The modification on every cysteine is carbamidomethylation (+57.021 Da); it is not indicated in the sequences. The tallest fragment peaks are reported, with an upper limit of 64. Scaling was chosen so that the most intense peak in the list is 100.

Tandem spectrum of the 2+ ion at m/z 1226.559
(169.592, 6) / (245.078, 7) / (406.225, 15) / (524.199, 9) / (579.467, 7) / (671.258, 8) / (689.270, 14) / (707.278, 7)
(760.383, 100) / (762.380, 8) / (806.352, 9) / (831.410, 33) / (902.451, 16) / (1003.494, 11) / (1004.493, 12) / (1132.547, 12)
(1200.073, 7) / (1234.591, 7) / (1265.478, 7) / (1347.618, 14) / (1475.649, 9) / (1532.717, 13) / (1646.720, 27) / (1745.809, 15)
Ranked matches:
  EDIDSFVNGGASQETAAPQETASK | 90%
Elemental formula: C101H158N28O43 | Calculated mass: 2451.1038 Da | Matched intensity: 82% | Backbone bonds with an ion: 11 of 23 | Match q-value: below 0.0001 | Protein match: Dihydrolipoamide acetyltransferase component of pyruvate dehydrogenase complex (BATR1942_05070, A0ABM5LW19) | Location: 172-195 | Organism: Bacillus atrophaeus | Measured neutral mass: 2451.103 Da | Residues the ladder does not order: E1-D2, I3-F6, G9-A11, S12-Q13, P18-E20, T21-K24
Ions assigned: y4 at 406.225 | y7 at 760.383 | y8 at 831.410 | y9 at 902.451 | y10 at 1003.494 | y11 at 1132.547 | y13 at 1347.618 | y16 at 1532.717 | y17 at 1646.720 | y18 at 1745.809 | b2 at 245.078 | b6 at 707.278 | b7 at 806.352 | b6-H2O at 689.270 | y10 isotope at 1004.493

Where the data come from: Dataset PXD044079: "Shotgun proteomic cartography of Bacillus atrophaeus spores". The sample is from Bacillus atrophaeus ATCC 9372. Sample conditions: strain: ATCC 9372; material: spores; extract: SDS-PAGE single band, trypsin digest. Proteins were digested with trypsin. The mass spectrometer used for acquisition was Q Exactive HF.